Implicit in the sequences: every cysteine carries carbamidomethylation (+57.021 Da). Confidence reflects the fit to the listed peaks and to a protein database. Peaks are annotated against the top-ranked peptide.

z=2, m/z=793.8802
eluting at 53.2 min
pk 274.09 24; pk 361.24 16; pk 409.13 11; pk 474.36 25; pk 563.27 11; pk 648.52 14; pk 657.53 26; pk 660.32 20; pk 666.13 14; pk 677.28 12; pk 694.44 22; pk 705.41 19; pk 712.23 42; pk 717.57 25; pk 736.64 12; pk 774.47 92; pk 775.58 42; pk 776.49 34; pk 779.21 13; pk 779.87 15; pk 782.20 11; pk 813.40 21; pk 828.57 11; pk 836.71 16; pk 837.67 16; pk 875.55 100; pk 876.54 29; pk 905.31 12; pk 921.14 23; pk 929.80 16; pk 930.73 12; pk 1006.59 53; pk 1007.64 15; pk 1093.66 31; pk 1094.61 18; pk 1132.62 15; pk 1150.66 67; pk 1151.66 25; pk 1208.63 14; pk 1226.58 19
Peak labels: 361.24 [y3]; 474.36 [y4]; 660.32 [y5]; 717.57 [y6]; 774.47 [y7]; 875.55 [y8]; 1006.59 [y9]; 1093.66 [y10]; 1150.66 [y11]; 657.53 [y12++]; 274.09 [b3]; 712.23 [b7]; 813.40 [b8]; 1226.58 [b12]; 1132.62 [y11-H2O]; 648.52 [y12-H2O++]; 563.27 [b6-H2O]; 1208.63 [b12-H2O]; 409.13 [a4]; 775.58 [y7 iso1]; 876.54 [y8 iso1]; 1007.64 [y9 iso1]; 1094.61 [y10 iso1]; 1151.66 [y11 iso1]
Top candidate: TGDYGSMTGGWLTIK (high)
Molecular formula: C70H107N17O23S
Calculated mass: 1585.7446 Da
Cleavages seen: 10 of 14
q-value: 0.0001
Measured neutral mass: 1585.746 Da

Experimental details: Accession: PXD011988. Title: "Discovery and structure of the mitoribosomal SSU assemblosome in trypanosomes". Origin (species): Trypanosoma brucei brucei TREU927. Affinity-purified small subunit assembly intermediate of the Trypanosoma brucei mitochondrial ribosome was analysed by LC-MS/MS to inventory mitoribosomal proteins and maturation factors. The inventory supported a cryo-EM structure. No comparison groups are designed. Conditions of this sample: strain: TREU927; material: affinity-purified mitoribosomal small subunit assembly intermediate. Digest: trypsin. The spectra were recorded on LTQ Orbitrap Elite. The fragment scans are low resolution (about ±0.5 m/z).